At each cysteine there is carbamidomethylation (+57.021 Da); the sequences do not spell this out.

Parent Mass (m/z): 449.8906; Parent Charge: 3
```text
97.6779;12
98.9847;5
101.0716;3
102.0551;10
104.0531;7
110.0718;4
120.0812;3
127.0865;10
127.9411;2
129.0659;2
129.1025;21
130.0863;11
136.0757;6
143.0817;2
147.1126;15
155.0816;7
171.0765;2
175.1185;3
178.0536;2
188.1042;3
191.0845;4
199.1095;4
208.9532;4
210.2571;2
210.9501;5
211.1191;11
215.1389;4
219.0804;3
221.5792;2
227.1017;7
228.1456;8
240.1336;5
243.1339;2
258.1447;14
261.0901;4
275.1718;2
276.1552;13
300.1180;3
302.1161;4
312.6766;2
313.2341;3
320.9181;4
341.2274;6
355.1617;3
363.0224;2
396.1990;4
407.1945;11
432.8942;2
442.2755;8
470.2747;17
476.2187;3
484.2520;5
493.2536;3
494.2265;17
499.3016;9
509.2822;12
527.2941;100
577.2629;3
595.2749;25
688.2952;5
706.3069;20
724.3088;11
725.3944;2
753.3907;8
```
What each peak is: 147.1126 = y1 +K, 276.1552 = y2 +E, 407.1945 = y3 +M, 494.2265 = y4 +S, 595.2749 = y5 +T, 724.3088 = y6 +E, 228.1456 = b2 +AR, 341.2274 = b3 +L, 470.2747 = b4 +E, 527.2941 = b5 +G, 312.6766 = b6++ +P, 753.3907 = b7 +E, 129.1025 = y1-H2O, 130.0863 = y1-NH3, 258.1447 = y2-H2O, 476.2187 = y4-H2O, 577.2629 = y5-H2O, 706.3069 = y6-H2O, 211.1191 = b2-NH3, 509.2822 = b5-H2O, 313.2341 = a3, 442.2755 = a4, 499.3016 = a5, 725.3944 = a7, 127.0865 = internal GP-CO, 155.0816 = internal GP, 191.0845 = internal SM-CO, 199.1095 = internal PE-CO, 215.1389 = internal LE-CO, 219.0804 = internal SM, 227.1017 = internal PE, 243.1339 = internal LE, 261.0901 = internal ME, 102.0551 = Imm-E, 104.0531 = Imm-M
Best match: ARLEGPETSMEK
Estimated probability: 99%
Competing matches: nothing close
PTMs: none; Chemical formula: C55H94N16O21S; Monoisotopic mass: 1346.6500 Da; Share of listed intensity explained: 80%; Source protein: Uncharacterized protein (LtaPh_1513400, A0A640KIL4); Taxon: Leishmania tarentolae; Measured neutral mass: 1346.650 Da

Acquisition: The study's record names Leishmania tarentolae and Trypanosoma cruzi cruzi. Proteins were subjected to digestion with trypsin. Peptides were fragmented with HCD and the spectra were recorded on Q Exactive.